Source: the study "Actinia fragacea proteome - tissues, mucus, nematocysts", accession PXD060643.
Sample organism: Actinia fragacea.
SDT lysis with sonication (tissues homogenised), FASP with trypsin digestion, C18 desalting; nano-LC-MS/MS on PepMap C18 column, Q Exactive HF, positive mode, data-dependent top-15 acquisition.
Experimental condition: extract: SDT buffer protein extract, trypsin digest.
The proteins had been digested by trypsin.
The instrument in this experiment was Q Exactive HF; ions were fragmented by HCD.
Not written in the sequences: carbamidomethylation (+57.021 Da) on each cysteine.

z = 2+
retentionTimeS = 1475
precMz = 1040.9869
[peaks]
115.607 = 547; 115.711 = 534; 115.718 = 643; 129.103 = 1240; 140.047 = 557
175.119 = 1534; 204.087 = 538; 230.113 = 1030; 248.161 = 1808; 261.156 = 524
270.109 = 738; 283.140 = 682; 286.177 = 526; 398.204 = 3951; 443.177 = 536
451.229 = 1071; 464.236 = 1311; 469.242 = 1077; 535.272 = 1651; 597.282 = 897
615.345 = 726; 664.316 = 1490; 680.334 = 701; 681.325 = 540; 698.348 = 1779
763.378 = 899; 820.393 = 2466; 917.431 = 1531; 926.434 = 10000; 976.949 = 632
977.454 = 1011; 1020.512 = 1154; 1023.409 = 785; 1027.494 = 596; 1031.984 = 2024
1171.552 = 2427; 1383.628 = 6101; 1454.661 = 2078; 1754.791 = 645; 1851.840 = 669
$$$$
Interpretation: GATPN[+0.9840]GKAPDGSTYVEASETK [98%]
Chemical formula: C87H137N23O36 | Intensity explained: 81% | Cleavages seen: 14 of 20 | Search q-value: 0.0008 | Protein: Myotrophin-like (LOC116286781, A0A6P8GY91)
Ion assignments: {"129.103": "y(1)-H2O", "230.113": "b(3)", "248.161": "y(2)", "270.109": "internal PN[+0.9840]G", "398.204": "internal PN[+0.9840]GK", "464.236": "y(4)", "469.242": "internal PN[+0.9840]GKA", "535.272": "y(5)", "664.316": "y(6)", "680.334": "b(8)-H2O", "681.325": "b(8)-NH3", "698.348": "b(8)", "763.378": "y(7)", "820.393": "y(16)++", "917.431": "y(18)-H2O++", "926.434": "y(8)", "976.949": "y(19)++", "977.454": "y(19)++ M+1", "1027.494": "y(9)", "1031.984": "precursor-H2O++", "1171.552": "y(11)", "1383.628": "y(13)", "1454.661": "y(14)", "1754.791": "y(17)", "1851.840": "y(18)"}